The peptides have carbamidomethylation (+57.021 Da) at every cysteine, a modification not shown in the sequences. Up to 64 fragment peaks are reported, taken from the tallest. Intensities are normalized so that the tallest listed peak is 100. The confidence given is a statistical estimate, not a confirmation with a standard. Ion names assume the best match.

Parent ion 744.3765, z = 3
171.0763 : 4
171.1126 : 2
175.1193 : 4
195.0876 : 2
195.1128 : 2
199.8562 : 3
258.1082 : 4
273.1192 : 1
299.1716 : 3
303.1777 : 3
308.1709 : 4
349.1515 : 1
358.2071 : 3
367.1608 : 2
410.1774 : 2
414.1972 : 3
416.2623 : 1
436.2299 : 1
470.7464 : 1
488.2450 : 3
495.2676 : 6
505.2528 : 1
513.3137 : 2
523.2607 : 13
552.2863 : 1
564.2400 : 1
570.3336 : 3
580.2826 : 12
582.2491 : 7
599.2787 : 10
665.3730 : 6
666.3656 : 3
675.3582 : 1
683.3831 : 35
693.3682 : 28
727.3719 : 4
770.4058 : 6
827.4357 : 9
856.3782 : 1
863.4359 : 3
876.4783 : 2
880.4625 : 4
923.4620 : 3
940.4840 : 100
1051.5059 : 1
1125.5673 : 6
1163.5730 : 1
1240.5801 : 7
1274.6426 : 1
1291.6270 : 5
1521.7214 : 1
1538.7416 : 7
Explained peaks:
ion	m/z
y1	175.1193
y3	303.1777
y4	416.2623
y5	513.3137
y6	570.3336
y7	683.3831
y8	770.4058
y9	827.4357
y10	940.4840
y10^2+	470.7464
y12	1125.5673
y13	1240.5801
y16	1538.7416
y19^2+	923.4620
b2	171.1126
b6	523.2607
b7	580.2826
b8	693.3682
b10	863.4359
b13	1163.5730
b14	1291.6270
y11-NH3	1051.5059
y16-NH3	1521.7214
b6-H2O	505.2528
b8-H2O	675.3582
a6	495.2676
a7	552.2863
a8	665.3730
int. P[Oxidation]G	171.0763
int. HG	195.0876
int. P[Oxidation]GS	258.1082
int. P[Oxidation]GK	299.1716
int. HGI	308.1709
int. P[Oxidation]GKD	414.1972
int. P[Oxidation]GKDGQ	599.2787
Possible identities:
1) GISGAHGIP[Oxidation]GKDGQP[Oxidation]GSP[Oxidation]GPIGAR (leaning, 70%)
2) something unlisted (doubtful, 30%)

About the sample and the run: Origin (species): Schistosoma mansoni. Protease: trypsin.